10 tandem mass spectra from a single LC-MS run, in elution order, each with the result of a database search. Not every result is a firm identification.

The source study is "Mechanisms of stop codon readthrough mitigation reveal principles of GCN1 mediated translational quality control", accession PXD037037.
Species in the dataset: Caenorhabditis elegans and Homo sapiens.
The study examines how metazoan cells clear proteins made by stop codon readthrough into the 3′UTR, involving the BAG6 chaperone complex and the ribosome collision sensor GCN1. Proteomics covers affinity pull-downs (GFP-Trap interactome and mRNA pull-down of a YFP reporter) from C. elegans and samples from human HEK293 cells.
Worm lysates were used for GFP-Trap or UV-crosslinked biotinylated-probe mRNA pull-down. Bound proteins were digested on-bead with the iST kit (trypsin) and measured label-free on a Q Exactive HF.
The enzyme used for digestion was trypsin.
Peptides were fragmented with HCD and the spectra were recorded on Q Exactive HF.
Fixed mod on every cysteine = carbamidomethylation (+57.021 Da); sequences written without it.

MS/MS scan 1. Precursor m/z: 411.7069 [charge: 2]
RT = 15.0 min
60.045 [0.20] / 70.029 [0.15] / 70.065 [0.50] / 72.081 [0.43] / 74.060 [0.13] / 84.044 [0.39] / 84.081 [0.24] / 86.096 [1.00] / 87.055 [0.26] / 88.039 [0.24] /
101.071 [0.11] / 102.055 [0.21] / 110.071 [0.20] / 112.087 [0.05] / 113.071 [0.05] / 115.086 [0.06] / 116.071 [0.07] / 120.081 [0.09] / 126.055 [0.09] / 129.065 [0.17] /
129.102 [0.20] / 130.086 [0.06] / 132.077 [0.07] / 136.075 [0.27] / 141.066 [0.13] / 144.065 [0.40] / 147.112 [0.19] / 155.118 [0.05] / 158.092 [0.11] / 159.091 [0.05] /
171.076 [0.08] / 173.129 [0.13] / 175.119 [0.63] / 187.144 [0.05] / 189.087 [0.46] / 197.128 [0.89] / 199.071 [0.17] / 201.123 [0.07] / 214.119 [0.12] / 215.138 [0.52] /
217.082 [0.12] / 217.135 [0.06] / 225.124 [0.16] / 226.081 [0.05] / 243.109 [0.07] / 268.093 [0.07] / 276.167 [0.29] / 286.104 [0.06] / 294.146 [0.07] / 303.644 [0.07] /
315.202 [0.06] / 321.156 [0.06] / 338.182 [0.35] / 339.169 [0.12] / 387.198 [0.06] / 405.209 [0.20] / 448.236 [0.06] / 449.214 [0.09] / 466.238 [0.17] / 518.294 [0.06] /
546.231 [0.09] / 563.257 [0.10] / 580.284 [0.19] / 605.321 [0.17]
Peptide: DTSLETR picked at isotope +1
ID confidence: 0.80
Fragment annotation: 60.05 (imm. S), 74.06 (imm. T), 84.04 (imm. E-H2O), 86.10 (imm. L/I), 88.04 (a1), 102.06 (imm. E), 112.09 (imm. R-NH3), 158.09 (y1-NH3), 175.12 (y1), 189.09 (a2), 199.07 (b2-H2O), 217.08 (b2), 276.17 (y2), 286.10 (b3-H2O), 387.20 (y3-H2O), 405.21 (y3), 518.29 (y4), 605.32 (y5)

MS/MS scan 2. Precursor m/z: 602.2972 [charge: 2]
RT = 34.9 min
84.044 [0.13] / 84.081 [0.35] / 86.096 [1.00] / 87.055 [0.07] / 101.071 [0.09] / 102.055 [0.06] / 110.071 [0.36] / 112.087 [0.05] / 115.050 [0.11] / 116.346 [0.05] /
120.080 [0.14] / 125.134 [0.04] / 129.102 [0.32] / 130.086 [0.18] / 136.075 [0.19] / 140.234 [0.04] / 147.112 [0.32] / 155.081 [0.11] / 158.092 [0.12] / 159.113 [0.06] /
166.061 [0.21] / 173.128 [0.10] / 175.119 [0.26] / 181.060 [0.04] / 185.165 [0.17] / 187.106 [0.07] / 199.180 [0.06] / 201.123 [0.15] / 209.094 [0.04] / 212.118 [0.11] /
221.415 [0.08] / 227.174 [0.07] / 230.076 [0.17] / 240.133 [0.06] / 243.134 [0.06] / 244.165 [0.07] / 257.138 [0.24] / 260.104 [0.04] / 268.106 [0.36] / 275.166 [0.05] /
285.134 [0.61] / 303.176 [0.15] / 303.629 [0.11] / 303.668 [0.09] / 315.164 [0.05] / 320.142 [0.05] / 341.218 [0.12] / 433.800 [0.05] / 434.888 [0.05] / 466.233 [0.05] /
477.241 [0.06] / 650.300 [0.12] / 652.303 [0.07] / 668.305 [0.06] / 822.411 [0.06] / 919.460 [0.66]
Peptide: FHPGLGYEQR
ID confidence: 0.80
Fragment annotation: 84.04 (imm. E-H2O), 86.10 (imm. L/I), 101.07 (imm. Q), 102.06 (imm. E), 110.07 (imm. H), 112.09 (imm. R-NH3), 120.08 (imm. F), 136.08 (imm. Y), 155.08 (int(PG)), 158.09 (y1-NH3), 175.12 (y1), 257.14 (a2), 285.13 (b2), 303.18 (y2), 652.30 (y5), 822.41 (y7), 919.46 (y8)

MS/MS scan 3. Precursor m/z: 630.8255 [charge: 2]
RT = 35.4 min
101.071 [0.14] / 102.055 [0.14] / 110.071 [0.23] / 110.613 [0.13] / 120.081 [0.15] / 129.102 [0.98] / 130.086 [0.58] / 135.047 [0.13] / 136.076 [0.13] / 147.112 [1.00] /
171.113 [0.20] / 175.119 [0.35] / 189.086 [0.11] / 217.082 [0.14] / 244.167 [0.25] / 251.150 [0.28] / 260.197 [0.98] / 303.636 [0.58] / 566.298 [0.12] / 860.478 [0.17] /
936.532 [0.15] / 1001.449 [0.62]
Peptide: no reliable match

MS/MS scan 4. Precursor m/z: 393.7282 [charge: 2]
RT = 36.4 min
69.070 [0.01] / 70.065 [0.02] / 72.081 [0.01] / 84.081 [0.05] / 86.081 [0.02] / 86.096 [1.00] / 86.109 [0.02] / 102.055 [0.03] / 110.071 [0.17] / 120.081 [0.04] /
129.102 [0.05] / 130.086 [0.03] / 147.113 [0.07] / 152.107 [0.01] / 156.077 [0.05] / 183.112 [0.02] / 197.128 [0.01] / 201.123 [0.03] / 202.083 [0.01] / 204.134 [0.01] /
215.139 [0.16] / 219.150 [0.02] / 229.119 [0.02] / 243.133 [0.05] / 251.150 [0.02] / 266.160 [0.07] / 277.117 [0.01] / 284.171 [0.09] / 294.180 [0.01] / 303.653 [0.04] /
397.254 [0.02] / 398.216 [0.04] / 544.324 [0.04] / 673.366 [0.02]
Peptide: unidentified

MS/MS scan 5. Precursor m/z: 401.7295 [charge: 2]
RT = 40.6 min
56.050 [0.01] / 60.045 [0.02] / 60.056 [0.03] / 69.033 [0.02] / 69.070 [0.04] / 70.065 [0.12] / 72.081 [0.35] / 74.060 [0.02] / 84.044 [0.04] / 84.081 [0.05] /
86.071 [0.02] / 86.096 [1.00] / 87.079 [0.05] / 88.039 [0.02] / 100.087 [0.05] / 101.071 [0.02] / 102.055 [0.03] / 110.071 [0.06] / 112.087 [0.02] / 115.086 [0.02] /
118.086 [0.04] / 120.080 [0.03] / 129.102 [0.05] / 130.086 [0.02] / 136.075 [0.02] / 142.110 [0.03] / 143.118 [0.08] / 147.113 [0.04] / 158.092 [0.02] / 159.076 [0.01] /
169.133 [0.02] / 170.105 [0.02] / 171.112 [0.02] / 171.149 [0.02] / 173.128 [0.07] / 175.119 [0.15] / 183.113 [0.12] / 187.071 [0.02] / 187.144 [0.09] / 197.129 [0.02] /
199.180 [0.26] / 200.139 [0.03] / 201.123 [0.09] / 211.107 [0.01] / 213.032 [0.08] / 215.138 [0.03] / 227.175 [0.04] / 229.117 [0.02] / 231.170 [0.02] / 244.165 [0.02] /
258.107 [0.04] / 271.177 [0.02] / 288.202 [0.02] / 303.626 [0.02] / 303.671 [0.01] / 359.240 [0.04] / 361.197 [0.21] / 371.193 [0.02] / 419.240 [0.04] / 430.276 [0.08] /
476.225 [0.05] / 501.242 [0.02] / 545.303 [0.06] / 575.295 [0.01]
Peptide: RTDAAIR
ID confidence: 0.80
Fragment annotation: 74.06 (imm. T), 86.10 (imm. L/I), 88.04 (imm. D), 112.09 (imm. R-NH3), 158.09 (y1-NH3), 175.12 (y1), 258.11 (int(DAA)), 271.18 (y2-NH3), 288.20 (y2), 359.24 (y3), 371.19 (int(DAAI)), 430.28 (y4), 545.30 (y5)

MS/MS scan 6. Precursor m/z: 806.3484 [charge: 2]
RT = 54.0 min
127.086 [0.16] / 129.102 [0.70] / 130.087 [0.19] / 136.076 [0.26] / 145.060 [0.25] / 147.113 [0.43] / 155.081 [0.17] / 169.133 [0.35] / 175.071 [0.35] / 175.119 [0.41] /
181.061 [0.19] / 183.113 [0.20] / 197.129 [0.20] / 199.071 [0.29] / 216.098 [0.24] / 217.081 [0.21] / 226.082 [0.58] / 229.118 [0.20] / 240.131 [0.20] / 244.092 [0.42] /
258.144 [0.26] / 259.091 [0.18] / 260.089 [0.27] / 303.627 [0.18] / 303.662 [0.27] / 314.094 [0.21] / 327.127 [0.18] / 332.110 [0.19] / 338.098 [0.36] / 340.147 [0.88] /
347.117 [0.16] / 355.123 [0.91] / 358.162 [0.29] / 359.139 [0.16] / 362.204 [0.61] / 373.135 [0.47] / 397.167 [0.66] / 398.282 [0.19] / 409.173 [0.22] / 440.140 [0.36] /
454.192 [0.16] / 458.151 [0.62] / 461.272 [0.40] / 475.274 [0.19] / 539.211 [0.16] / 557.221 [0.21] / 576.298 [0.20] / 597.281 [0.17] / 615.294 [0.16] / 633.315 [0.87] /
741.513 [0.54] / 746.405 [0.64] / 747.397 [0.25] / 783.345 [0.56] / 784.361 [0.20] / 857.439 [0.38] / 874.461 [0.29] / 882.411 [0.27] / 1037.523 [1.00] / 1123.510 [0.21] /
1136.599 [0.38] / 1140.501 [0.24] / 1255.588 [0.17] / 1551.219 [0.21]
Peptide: not identified
Seems to contain ions of: SGDSEVYQLGDVSQK, 2+, precursor 806.38. Ions: 145.06 (b2), 147.11 (y1), 260.09 (b3), 347.12 (b4), 362.20 (y3), 461.27 (y4), 576.30 (y5), 746.41 (y7), 874.46 (y8), 1037.52 (y9), 1136.60 (y10)

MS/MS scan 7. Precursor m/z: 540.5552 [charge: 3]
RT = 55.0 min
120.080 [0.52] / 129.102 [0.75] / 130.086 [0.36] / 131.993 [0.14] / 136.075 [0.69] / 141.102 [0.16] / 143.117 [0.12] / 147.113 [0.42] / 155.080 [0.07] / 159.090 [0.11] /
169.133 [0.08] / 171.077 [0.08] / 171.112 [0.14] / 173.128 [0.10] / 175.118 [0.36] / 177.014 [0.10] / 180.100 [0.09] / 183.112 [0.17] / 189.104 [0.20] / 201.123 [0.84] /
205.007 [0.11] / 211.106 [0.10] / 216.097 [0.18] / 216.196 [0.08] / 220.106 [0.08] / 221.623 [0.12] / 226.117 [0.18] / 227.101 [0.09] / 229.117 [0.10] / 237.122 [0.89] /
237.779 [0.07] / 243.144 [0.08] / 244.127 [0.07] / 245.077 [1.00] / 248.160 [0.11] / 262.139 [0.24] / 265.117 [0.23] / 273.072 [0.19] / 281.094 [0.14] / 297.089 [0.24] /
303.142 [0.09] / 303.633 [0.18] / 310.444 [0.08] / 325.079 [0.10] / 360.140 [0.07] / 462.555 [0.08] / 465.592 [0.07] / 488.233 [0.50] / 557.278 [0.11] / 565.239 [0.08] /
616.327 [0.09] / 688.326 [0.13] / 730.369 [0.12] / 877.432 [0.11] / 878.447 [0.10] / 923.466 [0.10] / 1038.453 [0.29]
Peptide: no confident match

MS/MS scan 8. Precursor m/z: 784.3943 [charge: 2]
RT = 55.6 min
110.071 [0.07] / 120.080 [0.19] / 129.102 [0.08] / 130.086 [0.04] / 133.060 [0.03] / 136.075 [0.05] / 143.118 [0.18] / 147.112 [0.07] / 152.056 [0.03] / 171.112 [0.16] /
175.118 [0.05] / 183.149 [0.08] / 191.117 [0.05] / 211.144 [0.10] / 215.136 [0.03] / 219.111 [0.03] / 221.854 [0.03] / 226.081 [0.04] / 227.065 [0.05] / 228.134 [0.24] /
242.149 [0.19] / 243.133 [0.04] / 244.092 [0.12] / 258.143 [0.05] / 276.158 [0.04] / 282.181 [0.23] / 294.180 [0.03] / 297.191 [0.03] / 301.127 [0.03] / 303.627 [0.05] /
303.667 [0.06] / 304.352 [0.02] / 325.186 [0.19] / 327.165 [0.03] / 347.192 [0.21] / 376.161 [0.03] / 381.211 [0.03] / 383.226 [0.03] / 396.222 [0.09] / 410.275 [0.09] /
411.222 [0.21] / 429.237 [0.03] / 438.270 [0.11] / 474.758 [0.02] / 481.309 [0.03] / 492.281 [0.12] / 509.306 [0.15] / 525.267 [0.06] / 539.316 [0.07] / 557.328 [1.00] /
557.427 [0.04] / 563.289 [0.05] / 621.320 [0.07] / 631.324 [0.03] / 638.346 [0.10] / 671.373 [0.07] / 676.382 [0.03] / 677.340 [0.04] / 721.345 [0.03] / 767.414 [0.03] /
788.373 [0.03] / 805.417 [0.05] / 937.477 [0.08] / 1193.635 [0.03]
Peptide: unassigned

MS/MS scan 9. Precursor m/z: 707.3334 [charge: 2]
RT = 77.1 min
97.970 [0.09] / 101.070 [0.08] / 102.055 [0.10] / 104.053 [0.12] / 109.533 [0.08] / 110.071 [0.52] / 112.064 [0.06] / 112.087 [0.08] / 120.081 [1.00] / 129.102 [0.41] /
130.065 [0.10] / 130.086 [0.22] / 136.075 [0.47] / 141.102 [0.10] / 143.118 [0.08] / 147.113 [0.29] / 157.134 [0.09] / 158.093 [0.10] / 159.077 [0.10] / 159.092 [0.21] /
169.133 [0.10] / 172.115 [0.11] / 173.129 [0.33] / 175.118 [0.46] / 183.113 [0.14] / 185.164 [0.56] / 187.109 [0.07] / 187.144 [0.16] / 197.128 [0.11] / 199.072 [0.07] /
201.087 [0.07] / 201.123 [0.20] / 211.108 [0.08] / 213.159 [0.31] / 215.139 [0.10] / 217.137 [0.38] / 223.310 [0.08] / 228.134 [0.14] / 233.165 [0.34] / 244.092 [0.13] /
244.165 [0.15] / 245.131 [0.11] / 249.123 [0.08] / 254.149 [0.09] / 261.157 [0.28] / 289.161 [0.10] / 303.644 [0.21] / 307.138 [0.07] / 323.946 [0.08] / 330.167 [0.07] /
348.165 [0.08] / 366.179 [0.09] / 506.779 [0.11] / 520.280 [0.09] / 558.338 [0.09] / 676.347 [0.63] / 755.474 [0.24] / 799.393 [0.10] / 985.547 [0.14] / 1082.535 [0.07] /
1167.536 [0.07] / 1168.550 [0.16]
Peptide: unassigned

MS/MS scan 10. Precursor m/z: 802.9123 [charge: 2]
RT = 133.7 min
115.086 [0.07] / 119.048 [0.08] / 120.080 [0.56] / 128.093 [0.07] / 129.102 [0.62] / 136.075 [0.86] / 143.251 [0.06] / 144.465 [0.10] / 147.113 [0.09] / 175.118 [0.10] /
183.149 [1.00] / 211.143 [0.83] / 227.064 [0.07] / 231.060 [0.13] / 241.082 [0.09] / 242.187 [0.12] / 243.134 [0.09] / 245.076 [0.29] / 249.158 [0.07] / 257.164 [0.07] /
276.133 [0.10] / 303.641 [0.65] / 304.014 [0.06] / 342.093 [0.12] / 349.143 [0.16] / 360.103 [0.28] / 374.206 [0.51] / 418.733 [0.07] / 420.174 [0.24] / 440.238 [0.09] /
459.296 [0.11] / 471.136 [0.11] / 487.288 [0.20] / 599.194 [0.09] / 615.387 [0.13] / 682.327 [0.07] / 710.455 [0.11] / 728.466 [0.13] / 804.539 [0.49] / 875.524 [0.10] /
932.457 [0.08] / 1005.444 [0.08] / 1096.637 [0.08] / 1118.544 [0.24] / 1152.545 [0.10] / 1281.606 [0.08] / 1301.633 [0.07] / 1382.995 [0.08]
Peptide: no peptide assigned